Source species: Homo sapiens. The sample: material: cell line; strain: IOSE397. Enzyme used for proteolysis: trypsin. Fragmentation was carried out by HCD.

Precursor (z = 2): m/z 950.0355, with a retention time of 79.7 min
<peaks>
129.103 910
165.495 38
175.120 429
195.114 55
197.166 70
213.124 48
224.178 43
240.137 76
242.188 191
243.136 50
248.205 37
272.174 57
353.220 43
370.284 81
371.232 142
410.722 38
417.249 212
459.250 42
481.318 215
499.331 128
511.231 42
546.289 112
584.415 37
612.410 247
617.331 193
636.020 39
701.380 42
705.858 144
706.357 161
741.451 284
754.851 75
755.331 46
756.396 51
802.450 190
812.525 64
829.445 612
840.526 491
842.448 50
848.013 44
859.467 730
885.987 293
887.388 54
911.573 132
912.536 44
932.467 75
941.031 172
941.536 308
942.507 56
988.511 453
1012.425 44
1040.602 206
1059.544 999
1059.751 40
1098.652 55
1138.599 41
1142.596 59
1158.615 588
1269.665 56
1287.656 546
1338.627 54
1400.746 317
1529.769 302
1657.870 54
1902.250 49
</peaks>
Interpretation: KLKELEVAEGGKAELER
How sure: very strong, 99%
Modified residues: none | Elemental formula: C82H143N23O28 | Mass error: +4.8 ppm | Share of listed intensity explained: 78% | Bonds covered: 14 of 16 | Protein's organism: Homo sapiens | Precursor neutral mass: 1898.056 Da | Residues whose order the peaks leave open: G11-K12, L15-E16
Peaks accounted for: {"y1 +R": 175.120, "y3 +LE": 417.249, "y4 +E": 546.289, "y5 +A": 617.331, "y7 +GK": 802.450, "y8 +G": 859.467, "y9 +E": 988.511, "y10 +A": 1059.544, "y11 +V": 1158.615, "y12 +E": 1287.656, "y13 +L": 1400.746, "y14 +E": 1529.769, "y15 +K": 1657.870, "y15²⁺": 829.445, "y16²⁺ +L": 885.987, "b2 +KL": 242.188, "b3 +K": 370.284, "b4 +E": 499.331, "b5 +L": 612.410, "b6 +E": 741.451, "b7 +V": 840.526, "b8 +A": 911.573, "b9 +E": 1040.602, "y8-NH3": 842.448, "y12-H2O": 1269.665, "y14-H2O²⁺": 756.396, "b2-H2O": 224.178, "b4-H2O": 481.318, "a5": 584.415, "a7": 812.525, "p-H2O²⁺": 941.031, "p-NH3²⁺": 941.536, "internal-EL": 243.136, "internal-LKE-H2O": 353.220, "internal-LKE": 371.232}